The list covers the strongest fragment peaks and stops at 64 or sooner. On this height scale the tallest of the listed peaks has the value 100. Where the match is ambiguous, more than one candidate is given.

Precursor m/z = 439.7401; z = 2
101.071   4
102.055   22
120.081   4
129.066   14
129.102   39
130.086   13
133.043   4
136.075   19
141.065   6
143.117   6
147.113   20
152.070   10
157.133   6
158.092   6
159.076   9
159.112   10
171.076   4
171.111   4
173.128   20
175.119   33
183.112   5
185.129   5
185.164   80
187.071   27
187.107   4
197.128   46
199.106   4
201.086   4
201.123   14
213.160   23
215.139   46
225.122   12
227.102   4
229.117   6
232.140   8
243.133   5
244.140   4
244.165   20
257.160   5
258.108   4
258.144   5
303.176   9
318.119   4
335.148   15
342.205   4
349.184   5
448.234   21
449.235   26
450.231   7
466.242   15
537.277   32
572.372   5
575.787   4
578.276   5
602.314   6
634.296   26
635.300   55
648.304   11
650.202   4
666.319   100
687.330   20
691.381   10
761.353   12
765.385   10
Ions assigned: y1 (175.12); y2 (232.14); y3 (303.18); y4 (466.24); y5 (537.28); y6 (666.32); y7 (765.39); b2 (213.16); b3 (342.21); y1-NH3 (158.09); y6-H2O (648.30); a2 (185.16); imm. E (102.06); imm. Y (136.08)
Matches:
  LVEAYAGR (firm, 99%)
PTMs: none; Precursor mass error: -0.1 ppm; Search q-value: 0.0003; Residues whose order the peaks leave open: none

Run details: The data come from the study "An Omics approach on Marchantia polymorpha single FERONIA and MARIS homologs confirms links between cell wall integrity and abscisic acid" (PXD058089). Sample: Marchantia polymorpha. Sample details: run type: fraction series; material: thallus with rhizoids; pooled conditions: Tak-1, Tak-2, Mpfer-1, Mpmri-1; extract: strong cation exchange fractionation; fraction: SCX fraction 5. Protein cleavage by trypsin. Instrument and fragmentation method: Q Exactive Plus, HCD.